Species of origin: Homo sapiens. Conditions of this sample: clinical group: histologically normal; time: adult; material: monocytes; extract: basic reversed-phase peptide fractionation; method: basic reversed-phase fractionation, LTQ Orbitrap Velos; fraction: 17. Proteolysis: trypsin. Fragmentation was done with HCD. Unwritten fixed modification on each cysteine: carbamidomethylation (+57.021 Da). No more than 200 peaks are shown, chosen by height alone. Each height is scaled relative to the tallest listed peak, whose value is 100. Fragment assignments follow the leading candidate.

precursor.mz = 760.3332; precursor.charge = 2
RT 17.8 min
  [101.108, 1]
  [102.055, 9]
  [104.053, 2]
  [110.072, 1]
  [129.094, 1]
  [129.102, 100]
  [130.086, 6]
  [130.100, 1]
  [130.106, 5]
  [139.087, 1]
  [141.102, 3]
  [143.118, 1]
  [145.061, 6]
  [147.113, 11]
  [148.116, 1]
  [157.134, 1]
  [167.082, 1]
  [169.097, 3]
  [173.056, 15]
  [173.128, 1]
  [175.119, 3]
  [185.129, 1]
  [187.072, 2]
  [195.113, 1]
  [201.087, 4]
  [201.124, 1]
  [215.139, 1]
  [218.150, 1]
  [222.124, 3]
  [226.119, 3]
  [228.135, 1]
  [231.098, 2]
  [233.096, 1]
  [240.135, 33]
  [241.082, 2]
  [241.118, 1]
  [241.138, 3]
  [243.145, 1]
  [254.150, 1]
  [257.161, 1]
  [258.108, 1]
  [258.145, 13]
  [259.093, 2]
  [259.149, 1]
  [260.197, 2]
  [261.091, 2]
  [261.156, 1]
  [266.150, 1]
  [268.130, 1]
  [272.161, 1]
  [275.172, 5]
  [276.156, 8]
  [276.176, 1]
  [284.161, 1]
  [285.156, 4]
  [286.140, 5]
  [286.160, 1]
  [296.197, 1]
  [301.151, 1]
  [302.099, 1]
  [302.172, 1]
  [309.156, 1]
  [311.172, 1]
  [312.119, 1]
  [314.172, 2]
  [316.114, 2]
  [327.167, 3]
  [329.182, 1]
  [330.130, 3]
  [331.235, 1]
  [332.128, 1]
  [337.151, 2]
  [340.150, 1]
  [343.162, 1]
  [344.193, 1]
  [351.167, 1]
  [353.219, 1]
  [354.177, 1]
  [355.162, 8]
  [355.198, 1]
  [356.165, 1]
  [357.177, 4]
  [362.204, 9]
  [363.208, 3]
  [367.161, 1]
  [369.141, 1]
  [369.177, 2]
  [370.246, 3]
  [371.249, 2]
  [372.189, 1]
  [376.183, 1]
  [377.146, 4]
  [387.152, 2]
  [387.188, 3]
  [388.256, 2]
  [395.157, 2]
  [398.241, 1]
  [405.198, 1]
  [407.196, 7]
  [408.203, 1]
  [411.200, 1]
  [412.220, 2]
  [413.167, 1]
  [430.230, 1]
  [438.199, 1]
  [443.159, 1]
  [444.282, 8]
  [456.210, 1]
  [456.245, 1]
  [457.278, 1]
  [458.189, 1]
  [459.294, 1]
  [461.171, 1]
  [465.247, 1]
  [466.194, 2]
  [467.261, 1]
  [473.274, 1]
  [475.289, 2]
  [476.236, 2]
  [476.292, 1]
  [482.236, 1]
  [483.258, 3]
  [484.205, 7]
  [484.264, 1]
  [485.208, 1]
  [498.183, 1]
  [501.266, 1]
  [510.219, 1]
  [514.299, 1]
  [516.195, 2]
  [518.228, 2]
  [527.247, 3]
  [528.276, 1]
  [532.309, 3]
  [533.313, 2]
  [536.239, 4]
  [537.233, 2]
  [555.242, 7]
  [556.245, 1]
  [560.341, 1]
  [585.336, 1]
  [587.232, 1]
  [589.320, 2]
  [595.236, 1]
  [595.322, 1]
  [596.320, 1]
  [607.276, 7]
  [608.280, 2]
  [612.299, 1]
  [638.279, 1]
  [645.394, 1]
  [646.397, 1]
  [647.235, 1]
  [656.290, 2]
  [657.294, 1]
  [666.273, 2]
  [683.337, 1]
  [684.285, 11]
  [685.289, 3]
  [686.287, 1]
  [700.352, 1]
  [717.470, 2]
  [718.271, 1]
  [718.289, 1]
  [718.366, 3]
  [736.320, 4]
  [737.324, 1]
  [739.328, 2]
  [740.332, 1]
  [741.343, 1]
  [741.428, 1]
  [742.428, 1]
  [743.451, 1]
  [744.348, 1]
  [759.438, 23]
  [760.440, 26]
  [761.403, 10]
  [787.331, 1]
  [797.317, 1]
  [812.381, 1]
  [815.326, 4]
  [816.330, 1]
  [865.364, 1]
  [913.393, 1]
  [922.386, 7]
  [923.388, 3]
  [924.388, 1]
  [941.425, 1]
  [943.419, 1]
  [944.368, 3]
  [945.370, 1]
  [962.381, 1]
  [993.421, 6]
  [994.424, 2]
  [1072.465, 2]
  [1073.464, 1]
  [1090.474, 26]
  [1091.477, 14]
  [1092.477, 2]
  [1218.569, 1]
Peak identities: 101.108 -> immonium K; 102.055 -> immonium E; 104.053 -> immonium M; 129.102 -> y1-H2O; 130.086 -> y1-NH3; 130.106 -> y1-H2O 13C; 145.061 -> a1; 147.113 -> y1; 148.116 -> y1 13C; 173.056 -> b1; 226.119 -> int PAG; 258.108 -> int AGE; 258.145 -> y2-H2O; 259.149 -> y2-H2O 13C; 276.156 -> y2; 302.099 -> b2; 312.119 -> int EEA-H2O; 316.114 -> int GEE; 330.130 -> int EEA; 332.128 -> int AEM; 355.162 -> int PAGE; 355.198 -> int EKP; 356.165 -> int PAGE 13C; 387.152 -> int AGEE; 407.196 -> y3; 408.203 -> y3 13C; 413.167 -> b3-NH3; 461.171 -> int EAEM; 484.205 -> b9-NH3²⁺; 510.219 -> b4-NH3; 518.228 -> y4-H2O; 527.247 -> b4; 536.239 -> y4; 537.233 -> y10-NH3²⁺; 555.242 -> int PAGEEA; 556.245 -> int PAGEEA 13C; 607.276 -> y5; 608.280 -> y5 13C; 638.279 -> b6-NH3; 736.320 -> y6; 737.324 -> y6 13C; 865.364 -> y7; 913.393 -> b8; 922.386 -> y8; 923.388 -> y8 13C; 924.388 -> y8 13C2; 993.421 -> y9; 994.424 -> y9 13C; 1072.465 -> y10-H2O; 1073.464 -> y10-H2O 13C; 1090.474 -> y10; 1091.477 -> y10 13C; 1092.477 -> y10 13C2; 1218.569 -> y11
Top hit: [Carbamyl]-EEKPAGEEAEMEK
Reliability: near certain, 98%
PTMs: carbamylation on the N-terminus
Chemical formula: C61H98N16O27S
Calculated monoisotopic mass: 1518.6508 Da
Error: +0.7 ppm
Intensity explained: 50%
Taxon: Homo sapiens